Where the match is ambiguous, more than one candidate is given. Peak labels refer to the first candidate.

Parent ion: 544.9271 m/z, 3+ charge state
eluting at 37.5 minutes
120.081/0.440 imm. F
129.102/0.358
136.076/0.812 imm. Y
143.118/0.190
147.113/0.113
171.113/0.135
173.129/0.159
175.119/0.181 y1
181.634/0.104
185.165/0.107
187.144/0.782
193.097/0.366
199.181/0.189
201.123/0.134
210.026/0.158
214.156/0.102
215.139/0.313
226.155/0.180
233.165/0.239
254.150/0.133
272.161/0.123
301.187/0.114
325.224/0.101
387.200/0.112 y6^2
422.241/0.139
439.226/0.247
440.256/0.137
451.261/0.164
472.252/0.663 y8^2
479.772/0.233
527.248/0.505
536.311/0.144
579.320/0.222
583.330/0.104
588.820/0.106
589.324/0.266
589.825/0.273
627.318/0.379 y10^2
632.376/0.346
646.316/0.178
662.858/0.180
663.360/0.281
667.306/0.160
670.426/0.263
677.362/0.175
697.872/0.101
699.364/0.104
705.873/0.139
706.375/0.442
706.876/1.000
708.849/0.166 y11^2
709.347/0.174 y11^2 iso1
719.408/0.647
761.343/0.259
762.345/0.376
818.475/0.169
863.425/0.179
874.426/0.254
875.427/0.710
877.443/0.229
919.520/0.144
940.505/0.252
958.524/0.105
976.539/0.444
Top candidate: ESYYFGLSPEERR - 0.90
PTMs: none | Chemical formula: C73H105N19O24 | Calculated monoisotopic mass: 1631.7580 Da | Bond coverage: 5 of 12 | Protein: OTU domain-containing protein 4 (Otud4, B2RRE7) | Protein positions: 435-447 | Species: Mus musculus | Measured neutral mass: 1631.759 Da | Residues the ladder does not order: E1-S2, Y4-F5, G6-L7, S8-R12

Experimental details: The sample was sourced from Mus musculus. Conditions of this sample: material: keratinocytes; genotype: Cre-inducible TurboID-MAP3K1 transgenic. Protein digestion was performed with trypsin. Run on Orbitrap Eclipse, fragmented with HCD.